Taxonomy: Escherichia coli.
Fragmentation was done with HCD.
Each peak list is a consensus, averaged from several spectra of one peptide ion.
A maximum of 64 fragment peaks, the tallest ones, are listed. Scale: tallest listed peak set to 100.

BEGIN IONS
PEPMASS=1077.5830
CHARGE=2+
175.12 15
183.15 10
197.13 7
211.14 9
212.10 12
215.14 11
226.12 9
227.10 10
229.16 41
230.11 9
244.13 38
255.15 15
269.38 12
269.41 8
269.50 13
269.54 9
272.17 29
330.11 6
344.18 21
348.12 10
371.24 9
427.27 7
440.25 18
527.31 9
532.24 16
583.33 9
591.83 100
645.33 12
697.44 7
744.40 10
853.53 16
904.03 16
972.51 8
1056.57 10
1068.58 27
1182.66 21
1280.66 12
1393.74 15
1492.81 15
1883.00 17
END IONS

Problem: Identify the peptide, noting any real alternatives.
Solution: MSEIAIVLDEAERLNVVPR
Match probability: 99%
Could also be: none

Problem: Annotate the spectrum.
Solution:
591.83 → y10^2
272.17 → y2
1068.58 → precursor-18^2
1182.66 → y10
1883.00 → b17
904.03 → y16^2
853.53 → y7
532.24 → b5
175.12 → y1
1492.81 → y13-17
255.15 → y2-17
1393.74 → y12-17
645.33 → b6
1280.66 → y11-17
348.12 → b3
744.40 → b7
527.31 → y9^2
371.24 → y3
972.51 → b9
697.44 → y6
197.13 → int VP
330.11 → b3-18

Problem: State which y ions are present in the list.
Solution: y1, y2, y3, y6, y7, y9, y10 and y16.

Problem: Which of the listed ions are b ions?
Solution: b3, b5, b6, b7, b9 and b17.

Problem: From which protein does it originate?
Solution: Biosynthetic arginine decarboxylase (speA, P21170), residues 200 to 218.

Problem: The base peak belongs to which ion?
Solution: m/z 591.83 is labelled y10^2, which refers to the last 10 residues (EAERLNVVPR), charge 2+.